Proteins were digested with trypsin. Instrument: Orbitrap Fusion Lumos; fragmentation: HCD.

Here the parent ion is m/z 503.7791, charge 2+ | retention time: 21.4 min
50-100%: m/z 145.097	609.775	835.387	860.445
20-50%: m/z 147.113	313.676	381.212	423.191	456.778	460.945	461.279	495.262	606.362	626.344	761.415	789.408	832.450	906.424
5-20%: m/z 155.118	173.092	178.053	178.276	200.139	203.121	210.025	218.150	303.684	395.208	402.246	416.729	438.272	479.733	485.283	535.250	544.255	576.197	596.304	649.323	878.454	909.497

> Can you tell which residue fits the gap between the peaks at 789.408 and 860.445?
The observed gap, 71.037, agrees with the residue mass of alanine (A), 71.037.

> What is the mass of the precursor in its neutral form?
1005.544 Da, the result of (m/z minus 1.00728) times 2.

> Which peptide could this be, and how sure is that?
{"PMRIQYAK": "fairly high, 95%"}

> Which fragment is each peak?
{"147.113": "y1", "200.139": "y2-H2O", "218.150": "y2", "313.676": "b5(2+)", "381.212": "y3", "395.208": "b6(2+)", "495.262": "precursor-NH3(2+)", "626.344": "b5", "761.415": "a6", "789.408": "b6", "832.450": "a7", "860.445": "b7", "909.497": "y7"}

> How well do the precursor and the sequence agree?
From the calculated m/z, 503.7788, an error of +0.7 ppm follows.

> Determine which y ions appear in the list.
y1, y2, y3 and y7.

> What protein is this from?
U1 small nuclear ribonucleoprotein A (SNRPA, P09012, Homo sapiens), residues 81 to 88 (not unique: other genes encoding it, 3).